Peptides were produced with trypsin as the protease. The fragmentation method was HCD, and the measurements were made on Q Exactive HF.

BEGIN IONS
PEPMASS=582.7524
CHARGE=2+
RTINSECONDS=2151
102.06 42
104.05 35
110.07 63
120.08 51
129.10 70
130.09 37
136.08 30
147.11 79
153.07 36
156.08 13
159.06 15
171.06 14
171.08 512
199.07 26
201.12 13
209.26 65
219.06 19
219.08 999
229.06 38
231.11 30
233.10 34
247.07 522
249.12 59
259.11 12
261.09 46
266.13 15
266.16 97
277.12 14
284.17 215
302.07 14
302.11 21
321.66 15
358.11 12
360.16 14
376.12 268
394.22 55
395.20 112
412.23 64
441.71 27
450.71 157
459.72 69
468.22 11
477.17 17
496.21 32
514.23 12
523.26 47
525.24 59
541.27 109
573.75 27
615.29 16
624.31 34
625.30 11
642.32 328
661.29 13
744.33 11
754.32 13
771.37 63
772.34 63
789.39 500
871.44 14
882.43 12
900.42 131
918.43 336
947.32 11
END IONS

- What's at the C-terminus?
  K, that is, lysine.

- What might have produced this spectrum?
  DMEFTEQHK - 99%

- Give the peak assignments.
  219.08  a_2+
247.07  b_2+
789.39  y_6+
918.43  y_7+
642.32  y_5+
376.12  b_3+
284.17  y_2+
450.71  y_7-H2O++
900.42  y_7-H2O+
541.27  y_4+
266.16  y_2-H2O+
147.11  y_1+
129.10  y_1-H2O+
459.72  y_7++
412.23  y_3+
771.37  y_6-H2O+
110.07  imm(H)
525.24  y_8++
249.12  internal FT
394.22  y_3-H2O+
120.08  imm(F)
523.26  y_4-H2O+
261.09  internal ME
102.06  imm(E)
229.06  b_2-H2O+
130.09  y_1-NH3+
104.05  imm(M)
233.10  internal ME-CO
624.31  y_5-H2O+
496.21  internal TEQH
231.11  internal FT-H2O
573.75  precursor-H2O++
321.66  y_5++
277.12  internal EF
358.11  b_3-H2O+
259.11  internal EF-H2O
625.30  y_5-NH3+

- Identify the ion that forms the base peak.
  The annotation at m/z 219.08 is a_2+, which stands for the first 2 residues (DM), charge 1+, minus CO.

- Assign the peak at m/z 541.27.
  The peak at m/z 541.27 is the ion y_4+, which here means the last 4 residues (EQHK), charge 1+.

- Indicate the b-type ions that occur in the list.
  b2 and b3.

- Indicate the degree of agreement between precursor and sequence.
  -1.3 ppm, based on a calculated m/z of 582.7531.